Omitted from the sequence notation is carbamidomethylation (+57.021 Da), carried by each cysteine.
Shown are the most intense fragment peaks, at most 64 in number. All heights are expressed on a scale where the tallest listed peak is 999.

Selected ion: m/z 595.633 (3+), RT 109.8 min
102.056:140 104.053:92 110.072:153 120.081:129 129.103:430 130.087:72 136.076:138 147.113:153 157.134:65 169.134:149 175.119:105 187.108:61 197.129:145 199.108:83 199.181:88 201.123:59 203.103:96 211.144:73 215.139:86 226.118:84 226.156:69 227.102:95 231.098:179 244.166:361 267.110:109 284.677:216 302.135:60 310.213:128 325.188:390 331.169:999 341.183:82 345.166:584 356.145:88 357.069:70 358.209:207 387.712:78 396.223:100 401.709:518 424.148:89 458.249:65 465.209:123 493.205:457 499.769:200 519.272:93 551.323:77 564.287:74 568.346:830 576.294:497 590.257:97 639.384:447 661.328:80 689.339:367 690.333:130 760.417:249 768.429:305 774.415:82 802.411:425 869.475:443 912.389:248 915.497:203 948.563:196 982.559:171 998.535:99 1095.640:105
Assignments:
102.056 → imm(E)
104.053 → imm(M)
110.072 → imm(H)
175.119 → y1
519.272 → y4
576.294 → y5
760.417 → y7
912.389 → b8
Best match: MTVHEGQELALGCLAR, probable
Molecular formula: C74H125N23O24S2
Calculated mass: 1783.8709 Da
Backbone bonds with an ion: 5 of 15
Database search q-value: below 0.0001
Species: Homo sapiens
Observed mass: 1783.877 Da
Residues the ladder does not order: M1-E8, A10-L11, C13-A15

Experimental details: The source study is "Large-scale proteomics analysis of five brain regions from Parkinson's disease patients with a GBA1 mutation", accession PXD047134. The material is from Homo sapiens. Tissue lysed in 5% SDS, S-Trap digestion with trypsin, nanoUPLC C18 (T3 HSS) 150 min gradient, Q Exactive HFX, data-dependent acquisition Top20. Experimental condition: material: brain tissue; clinical group: idiopathic Parkinson's disease. Peptides were produced with trypsin as the protease. The method of fragmentation was HCD.